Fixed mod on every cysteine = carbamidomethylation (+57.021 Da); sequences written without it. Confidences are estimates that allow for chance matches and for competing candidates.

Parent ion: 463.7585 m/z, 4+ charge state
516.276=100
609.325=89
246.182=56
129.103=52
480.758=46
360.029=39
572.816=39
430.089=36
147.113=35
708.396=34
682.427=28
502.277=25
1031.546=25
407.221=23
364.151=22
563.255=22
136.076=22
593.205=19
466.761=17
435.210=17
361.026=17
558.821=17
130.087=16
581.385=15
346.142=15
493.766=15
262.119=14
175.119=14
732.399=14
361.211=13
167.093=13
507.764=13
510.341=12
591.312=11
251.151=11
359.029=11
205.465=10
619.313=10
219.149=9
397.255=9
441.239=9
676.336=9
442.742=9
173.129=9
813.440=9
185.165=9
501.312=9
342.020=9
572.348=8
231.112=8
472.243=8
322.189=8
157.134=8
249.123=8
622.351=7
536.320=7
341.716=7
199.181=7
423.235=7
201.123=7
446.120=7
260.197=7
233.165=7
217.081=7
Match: KKGTHFNFAIVFTDVK [almost certain, 99%]
Modifications: none; Calculated mass: 1851.0043 Da; Mass error: +0.3 ppm; Matched intensity: 55%; Cleavages seen: 9 of 15; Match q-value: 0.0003; Precursor neutral mass: 1851.005 Da
Annotated peaks: 147.113: y1 | 246.182: y2 | 361.211: y3 | 609.325: y5 | 708.396: y6 | 129.103: b2 2+ | 813.440: b7 | 407.221: b7 2+ | 480.758: b8 2+ | 1031.546: b9 | 516.276: b9 2+ | 572.816: b10 2+ | 622.351: b11 2+ | 130.087: y1-NH3 | 591.312: y5-H2O | 397.255: b4-H2O | 472.243: b8-NH3 2+ | 507.764: b9-NH3 2+ | 217.081: internal TD | 231.112: internal FT-H2O | 249.123: internal FT | 262.119: internal FN | 346.142: internal FTD-H2O | 364.151: internal FTD

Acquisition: Sample species: Homo sapiens. Enzyme: trypsin. The mass spectrometer used was Q Exactive HF, with HCD as the fragmentation method.